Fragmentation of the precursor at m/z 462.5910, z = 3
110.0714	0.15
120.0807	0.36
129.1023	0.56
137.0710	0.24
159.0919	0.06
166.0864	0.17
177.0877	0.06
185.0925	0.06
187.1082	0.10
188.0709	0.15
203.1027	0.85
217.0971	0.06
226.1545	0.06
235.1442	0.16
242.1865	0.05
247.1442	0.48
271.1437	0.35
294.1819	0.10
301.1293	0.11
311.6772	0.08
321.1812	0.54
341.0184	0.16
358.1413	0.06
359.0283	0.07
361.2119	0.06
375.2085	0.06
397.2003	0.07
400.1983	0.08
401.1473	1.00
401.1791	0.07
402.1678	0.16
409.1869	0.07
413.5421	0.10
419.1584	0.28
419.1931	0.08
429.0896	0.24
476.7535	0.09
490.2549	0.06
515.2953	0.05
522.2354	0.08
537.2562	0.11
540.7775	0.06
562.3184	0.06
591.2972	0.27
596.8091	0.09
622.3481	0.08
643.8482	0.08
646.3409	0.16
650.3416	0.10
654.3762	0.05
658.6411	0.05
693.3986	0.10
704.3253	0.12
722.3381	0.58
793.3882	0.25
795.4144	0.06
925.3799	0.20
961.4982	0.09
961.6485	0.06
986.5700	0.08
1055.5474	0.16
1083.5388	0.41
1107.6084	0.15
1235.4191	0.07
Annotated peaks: 166.0864 -> y1, 294.1819 -> y2, 986.5700 -> y8, 562.3184 -> y9^2+, 643.8482 -> y10^2+, 400.1983 -> b3, 537.2562 -> b4, 650.3416 -> b5, 375.2085 -> b6^2+, 490.2549 -> b8^2+, 961.4982 -> b8-H2O, 235.1442 -> a2, 622.3481 -> a5, 110.0714 -> H immonium, 120.0807 -> F immonium
Call: VYHHLVETLKF, probability 0.99
Mods: none
Mass error: +0.6 ppm
Share of listed intensity explained: 16%
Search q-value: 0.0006
Species: Homo sapiens
Precursor neutral mass: 1384.751 Da
Residues whose order the peaks leave open: E7-T8

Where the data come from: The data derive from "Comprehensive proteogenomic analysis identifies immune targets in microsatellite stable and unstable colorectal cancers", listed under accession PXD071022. The origin of the sample is Homo sapiens. Recorded for this sample: material: primary tumor tissue (colon); clinical group: colorectal adenocarcinoma; extract: HLA class I peptides (W6/32 immunoprecipitation). Keep in mind that nobody digested this sample with a protease before measuring it. Analysis was carried out on Orbitrap Ascend.